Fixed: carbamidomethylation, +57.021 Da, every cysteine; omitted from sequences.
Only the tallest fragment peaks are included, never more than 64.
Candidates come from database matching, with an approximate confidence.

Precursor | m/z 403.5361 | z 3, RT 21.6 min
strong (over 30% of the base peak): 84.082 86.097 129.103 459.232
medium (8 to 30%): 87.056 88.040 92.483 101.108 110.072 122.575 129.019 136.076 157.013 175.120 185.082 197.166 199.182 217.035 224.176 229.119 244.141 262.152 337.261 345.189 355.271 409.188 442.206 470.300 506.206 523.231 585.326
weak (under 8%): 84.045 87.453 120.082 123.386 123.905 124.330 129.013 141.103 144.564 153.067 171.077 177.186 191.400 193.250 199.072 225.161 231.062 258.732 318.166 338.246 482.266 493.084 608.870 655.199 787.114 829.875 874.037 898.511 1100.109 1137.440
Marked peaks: 84.082 is imm. K-NH3 | 86.097 is imm. L/I | 459.232 is y4-CH4SO | 88.040 is imm. D | 175.120 is y1 | 262.152 is y2 | 345.189 is y3-CH4SO | 244.141 is y2-H2O | 409.188 is y3 | 523.231 is y4 | 87.056 is imm. N | 585.326 is b5 | 470.300 is b4 | 355.271 is b3 | 506.206 is y4-NH3 | 122.575 is y2-H2O^2+ | 337.261 is b3-H2O | 101.108 is a1 | 224.176 is b2-H2O | 225.161 is b2-NH3 | 338.246 is b3-NH3
Suggested sequence: KLIDDTNM[Oxidation]SR
Estimated probability: 99%
Alternative assignments: none in contention
Formula: C48H85N15O19S
Monoisotopic mass: 1207.5867 Da
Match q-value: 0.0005
Species: Dicentrarchus labrax
Order not shown by the fragments: K1-I3

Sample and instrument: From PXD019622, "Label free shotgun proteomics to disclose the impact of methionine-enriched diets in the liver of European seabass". The sample derives from Dicentrarchus labrax. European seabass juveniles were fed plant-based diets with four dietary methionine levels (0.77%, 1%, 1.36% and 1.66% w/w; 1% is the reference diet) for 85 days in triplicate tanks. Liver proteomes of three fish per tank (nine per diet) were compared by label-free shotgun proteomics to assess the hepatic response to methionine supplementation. Conditions of this sample: material: liver; time: 85 days of feeding. The proteins were cleaved with trypsin. MS instrument: Q Exactive.